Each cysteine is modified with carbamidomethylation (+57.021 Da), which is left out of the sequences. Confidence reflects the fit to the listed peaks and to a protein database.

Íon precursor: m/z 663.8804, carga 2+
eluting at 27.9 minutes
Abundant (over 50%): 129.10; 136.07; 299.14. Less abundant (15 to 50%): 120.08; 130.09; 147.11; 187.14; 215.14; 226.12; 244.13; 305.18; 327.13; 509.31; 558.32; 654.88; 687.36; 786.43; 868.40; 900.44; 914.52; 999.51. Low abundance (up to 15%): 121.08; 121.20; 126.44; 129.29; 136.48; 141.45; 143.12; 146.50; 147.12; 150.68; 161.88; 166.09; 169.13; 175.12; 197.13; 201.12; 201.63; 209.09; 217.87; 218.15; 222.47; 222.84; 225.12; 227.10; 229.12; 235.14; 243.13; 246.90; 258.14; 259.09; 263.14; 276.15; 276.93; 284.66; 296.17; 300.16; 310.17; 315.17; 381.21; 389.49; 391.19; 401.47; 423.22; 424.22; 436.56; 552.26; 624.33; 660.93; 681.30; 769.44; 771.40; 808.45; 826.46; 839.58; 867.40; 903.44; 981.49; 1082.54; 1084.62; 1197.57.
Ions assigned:
129.10: y1-H2O+
130.09: y1-NH3+
147.11: y1+
201.12: y2-NH3+
215.14: a2+
218.15: y2+
225.12: b2-H2O+
243.13: b2+
258.14: int VSA
300.16: b3+
305.18: y3+
558.32: y6+
654.88: parent-H2O++
687.36: y7+
769.44: b7+
786.43: y8+
808.45: b8-H2O+
826.46: b8+
914.52: y9+
1084.62: y11+
Sequence: ELGLKVEGPVSAK (0.99)
Mods: none
Monoisotopic mass: 1325.7555 Da
Bonds covered: 10 of 12
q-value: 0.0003
Protein: Periplasmic chaperone PpiD (Fjoh_1415, A5FK18)

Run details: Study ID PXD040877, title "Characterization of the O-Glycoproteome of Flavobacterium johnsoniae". Sample source (organism): Flavobacterium johnsoniae UW101. The peptides result from digestion with trypsin. Instrument of acquisition: Orbitrap Fusion Lumos.